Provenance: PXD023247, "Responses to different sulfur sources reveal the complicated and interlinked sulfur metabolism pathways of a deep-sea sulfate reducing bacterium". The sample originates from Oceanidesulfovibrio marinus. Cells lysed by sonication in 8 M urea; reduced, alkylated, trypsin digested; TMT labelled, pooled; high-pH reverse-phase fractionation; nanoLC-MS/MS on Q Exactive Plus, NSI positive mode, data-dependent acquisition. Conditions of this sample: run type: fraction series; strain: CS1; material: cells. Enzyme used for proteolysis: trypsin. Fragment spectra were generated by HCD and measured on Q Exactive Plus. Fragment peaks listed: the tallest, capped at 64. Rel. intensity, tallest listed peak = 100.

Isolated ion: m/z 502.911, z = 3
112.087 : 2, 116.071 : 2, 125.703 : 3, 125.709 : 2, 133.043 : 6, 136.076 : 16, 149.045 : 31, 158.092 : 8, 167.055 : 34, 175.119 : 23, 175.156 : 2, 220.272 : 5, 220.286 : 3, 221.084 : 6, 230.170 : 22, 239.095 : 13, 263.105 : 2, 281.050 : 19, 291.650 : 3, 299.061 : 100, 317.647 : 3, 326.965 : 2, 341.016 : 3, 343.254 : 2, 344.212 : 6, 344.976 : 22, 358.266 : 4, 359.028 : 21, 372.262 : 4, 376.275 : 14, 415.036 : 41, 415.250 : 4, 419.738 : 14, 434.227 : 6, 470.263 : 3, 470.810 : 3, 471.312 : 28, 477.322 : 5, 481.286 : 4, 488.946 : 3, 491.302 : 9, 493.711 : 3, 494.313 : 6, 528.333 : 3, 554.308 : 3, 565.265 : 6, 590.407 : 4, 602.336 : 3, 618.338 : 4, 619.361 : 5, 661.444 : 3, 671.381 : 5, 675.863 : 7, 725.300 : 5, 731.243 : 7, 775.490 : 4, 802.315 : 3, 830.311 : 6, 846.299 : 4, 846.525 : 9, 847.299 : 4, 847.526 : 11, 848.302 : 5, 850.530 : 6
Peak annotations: y1 = 376.275, y2 = 491.302, y3 = 619.361, b2 = 434.227, b3 = 565.265, b4 = 725.300, y1-H2O = 358.266, y3-NH3 = 602.336, immonium C(cam) = 133.043, immonium Y = 136.076, intact tag = 230.170
Suggested sequence: (+229.16)-GM(+15.99)MC(+57.02)YQDK(+229.16)
Chance of being right: 90%
Elemental formula: C57[13C]8H105N13[15N]2O19S3; Theoretical neutral mass: 1505.7082 Da; Explained intensity: 15%; Bond coverage: 6 of 7; Protein's organism: Oceanidesulfovibrio marinus; Precursor neutral mass: 1505.711 Da; Order not shown by the fragments: G1-M2